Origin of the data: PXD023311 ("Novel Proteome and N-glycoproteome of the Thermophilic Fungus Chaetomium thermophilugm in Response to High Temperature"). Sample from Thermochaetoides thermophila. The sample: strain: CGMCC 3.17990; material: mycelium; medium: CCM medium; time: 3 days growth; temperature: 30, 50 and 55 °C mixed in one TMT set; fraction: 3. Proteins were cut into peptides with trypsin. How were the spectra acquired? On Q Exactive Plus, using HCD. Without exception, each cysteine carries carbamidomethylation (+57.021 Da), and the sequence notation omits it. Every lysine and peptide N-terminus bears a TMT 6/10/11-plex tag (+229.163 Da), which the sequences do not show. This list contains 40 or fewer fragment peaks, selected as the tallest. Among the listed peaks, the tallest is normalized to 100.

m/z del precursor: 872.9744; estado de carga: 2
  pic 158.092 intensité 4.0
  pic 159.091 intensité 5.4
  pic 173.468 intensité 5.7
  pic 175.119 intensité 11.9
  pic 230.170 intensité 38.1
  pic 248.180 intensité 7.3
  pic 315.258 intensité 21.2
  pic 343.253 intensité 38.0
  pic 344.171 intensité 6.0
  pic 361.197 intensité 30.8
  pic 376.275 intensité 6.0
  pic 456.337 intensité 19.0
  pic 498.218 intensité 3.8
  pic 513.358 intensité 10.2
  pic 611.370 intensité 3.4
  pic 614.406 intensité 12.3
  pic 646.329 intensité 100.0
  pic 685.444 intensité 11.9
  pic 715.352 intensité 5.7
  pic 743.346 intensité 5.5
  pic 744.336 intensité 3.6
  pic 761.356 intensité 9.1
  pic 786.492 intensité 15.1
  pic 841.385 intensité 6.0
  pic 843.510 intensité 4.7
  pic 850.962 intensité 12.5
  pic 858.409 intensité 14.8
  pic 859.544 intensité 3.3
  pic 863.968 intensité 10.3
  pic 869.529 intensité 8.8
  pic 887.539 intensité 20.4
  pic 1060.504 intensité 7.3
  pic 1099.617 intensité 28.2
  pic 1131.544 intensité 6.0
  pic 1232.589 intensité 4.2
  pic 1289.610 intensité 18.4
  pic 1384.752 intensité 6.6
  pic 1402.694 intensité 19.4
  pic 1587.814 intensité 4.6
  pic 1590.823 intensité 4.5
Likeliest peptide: ILGTATTPN(deam)GVEWR
Certainty: 99%
PTMs: deamidation on N9
Elemental formula: C75[13C]4H126N19[15N]O24
Precursor error: -0.9 ppm
Explained intensity: 90%
Backbone bonds with an ion: 11 of 13
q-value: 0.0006
Source protein: Trehalose-6-phosphate synthase (CTHT_0019220, G0S308)
Organism: Chaetomium thermophilum
Fragment annotation:
  pic 158.092 intensité 4.0 y1-NH3
  pic 159.091 intensité 5.4 Imm-W
  pic 173.468 intensité 5.7 unknown
  pic 175.119 intensité 11.9 y1
  pic 230.170 intensité 38.1 intact tag
  pic 248.180 intensité 7.3 unknown
  pic 315.258 intensité 21.2 a1
  pic 343.253 intensité 38.0 b1
  pic 344.171 intensité 6.0 y2-NH3
  pic 361.197 intensité 30.8 y2
  pic 376.275 intensité 6.0 unknown
  pic 456.337 intensité 19.0 b2
  pic 498.218 intensité 3.8 PN(deam)GVE internal
  pic 513.358 intensité 10.2 b3
  pic 611.370 intensité 3.4 unknown
  pic 614.406 intensité 12.3 b4
  pic 646.329 intensité 100.0 y5
  pic 685.444 intensité 11.9 b5
  pic 715.352 intensité 5.7 unknown
  pic 743.346 intensité 5.5 y6-H2O
  pic 744.336 intensité 3.6 y6-NH3
  pic 761.356 intensité 9.1 y6
  pic 786.492 intensité 15.1 b6
  pic 841.385 intensité 6.0 y7-NH3
  pic 843.510 intensité 4.7 unknown
  pic 850.962 intensité 12.5 unknown
  pic 858.409 intensité 14.8 y7
  pic 859.544 intensité 3.3 a7
  pic 863.968 intensité 10.3 p-H2O^2
  pic 869.529 intensité 8.8 b7-H2O
  pic 887.539 intensité 20.4 b7
  pic 1060.504 intensité 7.3 y9
  pic 1099.617 intensité 28.2 b9
  pic 1131.544 intensité 6.0 y10
  pic 1232.589 intensité 4.2 y11
  pic 1289.610 intensité 18.4 y12
  pic 1384.752 intensité 6.6 b12
  pic 1402.694 intensité 19.4 y13
  pic 1587.814 intensité 4.6 unknown
  pic 1590.823 intensité 4.5 unknown